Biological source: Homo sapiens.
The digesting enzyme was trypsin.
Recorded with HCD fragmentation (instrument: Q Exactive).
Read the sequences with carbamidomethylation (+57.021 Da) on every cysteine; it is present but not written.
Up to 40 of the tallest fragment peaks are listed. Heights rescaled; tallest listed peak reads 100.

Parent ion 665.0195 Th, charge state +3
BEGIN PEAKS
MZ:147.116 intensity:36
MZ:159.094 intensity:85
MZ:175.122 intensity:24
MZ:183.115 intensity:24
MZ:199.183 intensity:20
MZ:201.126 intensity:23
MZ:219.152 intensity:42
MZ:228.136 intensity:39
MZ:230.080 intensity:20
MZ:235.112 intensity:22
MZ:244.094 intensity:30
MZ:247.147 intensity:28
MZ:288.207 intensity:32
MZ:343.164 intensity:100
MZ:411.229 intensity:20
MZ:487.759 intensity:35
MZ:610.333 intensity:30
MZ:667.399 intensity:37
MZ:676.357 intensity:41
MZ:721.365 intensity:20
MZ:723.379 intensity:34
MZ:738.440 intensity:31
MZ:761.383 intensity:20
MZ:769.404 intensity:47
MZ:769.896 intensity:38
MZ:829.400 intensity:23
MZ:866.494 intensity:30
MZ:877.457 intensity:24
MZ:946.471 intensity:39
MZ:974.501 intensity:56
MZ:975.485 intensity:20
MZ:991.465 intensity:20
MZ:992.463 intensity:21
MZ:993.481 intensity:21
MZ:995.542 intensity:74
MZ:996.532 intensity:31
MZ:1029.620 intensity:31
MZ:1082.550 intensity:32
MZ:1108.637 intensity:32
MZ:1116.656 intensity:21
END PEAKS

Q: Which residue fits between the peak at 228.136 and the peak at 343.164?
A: The gap amounts to 115.028; the matching residue is aspartate (D) at residue mass 115.027.

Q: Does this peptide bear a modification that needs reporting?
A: No modifications to list.

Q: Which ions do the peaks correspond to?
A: y1 +R 175.122, y2 +L 288.207, y5 +HLE 667.399, y6 +A 738.440, y7 +Q 866.494, y8 +E 995.542, y9 +I 1108.637, y11 2+ +DQ 676.357, y12 2+ +W 769.404, b2 +LN 228.136, b3 +D 343.164, y10-NH3 2+ 610.333, ND internal 230.080, DQ internal 244.094, imm W 159.094

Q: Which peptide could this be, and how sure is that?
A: LNDLWDQIEQAHLELR [0.99]